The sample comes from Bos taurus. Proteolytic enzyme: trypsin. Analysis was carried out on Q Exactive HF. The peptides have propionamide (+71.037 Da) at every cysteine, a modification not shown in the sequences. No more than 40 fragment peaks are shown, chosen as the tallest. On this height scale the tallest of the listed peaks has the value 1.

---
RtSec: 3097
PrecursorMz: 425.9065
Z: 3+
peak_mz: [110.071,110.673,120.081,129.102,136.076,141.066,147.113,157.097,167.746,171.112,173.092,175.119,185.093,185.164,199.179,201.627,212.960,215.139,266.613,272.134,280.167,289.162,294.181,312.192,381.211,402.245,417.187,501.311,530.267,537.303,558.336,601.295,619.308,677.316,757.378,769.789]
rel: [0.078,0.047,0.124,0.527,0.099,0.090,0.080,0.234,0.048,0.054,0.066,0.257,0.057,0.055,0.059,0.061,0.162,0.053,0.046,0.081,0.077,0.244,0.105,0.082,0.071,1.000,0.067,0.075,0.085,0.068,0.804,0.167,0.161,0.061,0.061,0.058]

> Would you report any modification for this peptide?
No modifications to list.

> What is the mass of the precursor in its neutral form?
The value is 1274.698 Da, the product of (m/z − 1.00728) and 3.

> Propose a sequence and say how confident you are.
1. SPLTYGVGVLNR, near certain

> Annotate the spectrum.
Imm-Y (136.076) | a2 (157.097) | y1 (175.119) | b2 (185.093) | y3^2 (201.627) | internal-LT (215.139) | y2-17 (272.134) | b3-18 (280.167) | y2 (289.162) | internal-PLT-18 (294.181) | internal-PLT (312.192) | b4-18 (381.211) | y3 (402.245) | y4 (501.311) | y10-18^2 (537.303) | y5 (558.336) | b6-18 (601.295) | b6 (619.308)